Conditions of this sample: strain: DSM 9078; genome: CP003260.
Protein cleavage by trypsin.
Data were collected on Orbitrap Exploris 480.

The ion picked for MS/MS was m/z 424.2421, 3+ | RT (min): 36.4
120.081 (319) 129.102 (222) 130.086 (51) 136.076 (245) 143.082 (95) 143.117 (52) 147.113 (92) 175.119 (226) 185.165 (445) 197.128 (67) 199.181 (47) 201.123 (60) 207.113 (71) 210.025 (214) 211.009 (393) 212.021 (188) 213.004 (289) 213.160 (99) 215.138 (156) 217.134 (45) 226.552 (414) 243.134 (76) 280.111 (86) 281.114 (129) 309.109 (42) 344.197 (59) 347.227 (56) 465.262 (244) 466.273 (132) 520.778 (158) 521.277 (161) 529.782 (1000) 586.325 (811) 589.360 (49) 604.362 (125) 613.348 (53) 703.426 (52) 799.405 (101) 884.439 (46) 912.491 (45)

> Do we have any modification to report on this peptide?
No modification to report.

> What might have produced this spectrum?
  VLEIEREVQR - 99%

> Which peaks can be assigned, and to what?
175.119: y1
344.197: y5^2
465.262: y7^2
529.782: y8^2
586.325: y9^2
213.160: b2
799.405: y6-17
912.491: y7-17
520.778: y8-18^2
185.165: a2
215.138: internal LE-28
243.134: internal LE
521.277: y8-18^2+i

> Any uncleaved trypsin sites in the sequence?
1 missed, following R6.